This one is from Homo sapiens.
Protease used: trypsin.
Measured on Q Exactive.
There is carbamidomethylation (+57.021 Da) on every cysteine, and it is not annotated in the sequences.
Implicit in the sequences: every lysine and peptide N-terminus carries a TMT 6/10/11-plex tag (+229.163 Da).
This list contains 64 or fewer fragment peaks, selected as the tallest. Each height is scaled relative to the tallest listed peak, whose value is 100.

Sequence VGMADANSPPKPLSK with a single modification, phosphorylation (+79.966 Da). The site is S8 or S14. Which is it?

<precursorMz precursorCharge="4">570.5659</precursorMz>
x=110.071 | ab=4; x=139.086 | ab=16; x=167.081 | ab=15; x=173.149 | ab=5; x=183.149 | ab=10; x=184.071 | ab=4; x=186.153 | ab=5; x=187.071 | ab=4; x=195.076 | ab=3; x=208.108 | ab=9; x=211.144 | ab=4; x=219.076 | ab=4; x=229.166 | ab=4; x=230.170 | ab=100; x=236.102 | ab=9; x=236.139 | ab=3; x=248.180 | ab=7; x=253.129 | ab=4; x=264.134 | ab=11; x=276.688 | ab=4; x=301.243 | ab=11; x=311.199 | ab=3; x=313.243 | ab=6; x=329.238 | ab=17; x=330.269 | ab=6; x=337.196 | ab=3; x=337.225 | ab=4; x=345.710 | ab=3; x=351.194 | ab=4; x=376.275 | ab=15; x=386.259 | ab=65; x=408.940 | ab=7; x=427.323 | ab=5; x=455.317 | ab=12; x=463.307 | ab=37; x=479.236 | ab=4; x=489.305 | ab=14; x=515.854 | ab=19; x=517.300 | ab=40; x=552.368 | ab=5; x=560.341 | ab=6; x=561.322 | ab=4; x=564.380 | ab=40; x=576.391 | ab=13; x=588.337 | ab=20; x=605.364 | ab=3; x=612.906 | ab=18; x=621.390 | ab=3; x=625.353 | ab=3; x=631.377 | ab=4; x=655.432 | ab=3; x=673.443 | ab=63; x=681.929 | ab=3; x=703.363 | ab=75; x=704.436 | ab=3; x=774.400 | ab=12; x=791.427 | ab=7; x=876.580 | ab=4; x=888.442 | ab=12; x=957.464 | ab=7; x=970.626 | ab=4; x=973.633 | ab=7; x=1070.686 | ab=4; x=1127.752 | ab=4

The site is S8, and the peptide is written VGMADANS[+79.9663]PPKPLSK. Looking at y_2 at 463.307, y_6^2 at 564.380 and y_4 at 673.443, the match is with S8, not with S14.

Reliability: 99%
Matched peaks:
- 183.15: int(PL-28)
- 187.07: int(AD)
- 211.14: int(PL)
- 230.17: whole tag
- 301.24: a_1
- 329.24: b_1
- 337.23: y_4^2
- 376.28: y_1
- 386.26: b_2
- 408.94: y_7^3
- 427.32: int(PK-28)
- 455.32: int(PK)
- 463.31: y_2
- 489.31: a_3
- 515.85: y_5^2
- 517.30: b_3
- 552.37: int(PPK)
- 560.34: a_4
- 564.38: y_6^2
- 576.39: y_3
- 588.34: b_4
- 612.91: y_7^2
- 655.43: y_4-18
- 673.44: y_4
- 703.36: b_5
- 704.44: y_9-98^2
- 774.40: b_6
- 888.44: b_7
- 957.46: b_8-98
- 1127.75: y_6